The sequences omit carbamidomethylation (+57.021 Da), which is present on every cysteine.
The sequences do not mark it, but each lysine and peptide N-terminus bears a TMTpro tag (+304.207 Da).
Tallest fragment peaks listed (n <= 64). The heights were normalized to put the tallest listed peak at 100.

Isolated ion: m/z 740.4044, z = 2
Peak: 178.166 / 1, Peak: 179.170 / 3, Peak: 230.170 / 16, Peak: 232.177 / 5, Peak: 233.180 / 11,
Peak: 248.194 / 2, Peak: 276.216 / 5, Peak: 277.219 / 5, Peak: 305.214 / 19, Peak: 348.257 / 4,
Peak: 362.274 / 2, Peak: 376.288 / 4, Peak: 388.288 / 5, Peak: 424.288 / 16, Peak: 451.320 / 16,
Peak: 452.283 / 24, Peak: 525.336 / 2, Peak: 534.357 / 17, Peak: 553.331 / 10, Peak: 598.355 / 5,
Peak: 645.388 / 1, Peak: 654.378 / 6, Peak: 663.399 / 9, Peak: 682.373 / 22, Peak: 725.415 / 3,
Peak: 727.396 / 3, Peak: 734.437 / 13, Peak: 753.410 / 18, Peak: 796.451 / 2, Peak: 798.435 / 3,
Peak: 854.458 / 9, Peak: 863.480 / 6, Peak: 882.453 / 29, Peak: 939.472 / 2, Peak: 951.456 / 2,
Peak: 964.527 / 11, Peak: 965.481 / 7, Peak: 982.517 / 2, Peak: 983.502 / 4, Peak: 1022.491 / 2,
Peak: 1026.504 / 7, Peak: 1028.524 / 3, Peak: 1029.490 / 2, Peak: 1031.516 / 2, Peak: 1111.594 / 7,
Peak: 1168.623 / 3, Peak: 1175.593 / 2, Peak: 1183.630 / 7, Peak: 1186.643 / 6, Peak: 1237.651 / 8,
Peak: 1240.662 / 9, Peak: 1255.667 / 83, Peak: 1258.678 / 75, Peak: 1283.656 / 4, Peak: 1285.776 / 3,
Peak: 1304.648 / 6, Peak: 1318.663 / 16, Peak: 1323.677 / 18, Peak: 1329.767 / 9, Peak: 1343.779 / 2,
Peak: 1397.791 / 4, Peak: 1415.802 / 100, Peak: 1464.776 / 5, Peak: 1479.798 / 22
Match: FTEAEM[Oxidation]K, probability 99%
Molecular formula: C53[13C]14H108N10[15N]4O20S | Precursor error: +0.4 ppm | Matched intensity: 38% | Protein's organism: Python bivittatus | Precursor neutral mass: 1478.794 Da
Annotation: {"y1+": 451.320, "y2+": 598.355, "y3+": 727.396, "y4+": 798.435, "y6+": 1028.524, "b1+": 452.283, "b2+": 553.331, "b3+": 682.373, "b4+": 753.410, "b5+": 882.453, "b6+": 1029.490, "y2-CH4SO+": 534.357, "y3-CH4SO+": 663.399, "y4-CH4SO+": 734.437, "y5-CH4SO+": 863.480, "y6-CH4SO+": 964.527, "b6-CH4SO+": 965.481, "a1+": 424.288, "a2+": 525.336, "a3+": 654.378, "a4+": 725.415, "a5+": 854.458, "precursor+": 1479.798, "tag ion": 305.214}

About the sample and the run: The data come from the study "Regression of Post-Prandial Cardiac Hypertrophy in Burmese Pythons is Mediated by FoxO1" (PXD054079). The analysed material came from Python bivittatus. The sample: material: heart ventricle tissue; mixed: pooled feeding timepoints (TMT multiplex). Proteins were cut into peptides with trypsin. Run on Q Exactive HF-X. Fragment peaks have been charge-reduced to 1+ wherever their charge could be determined.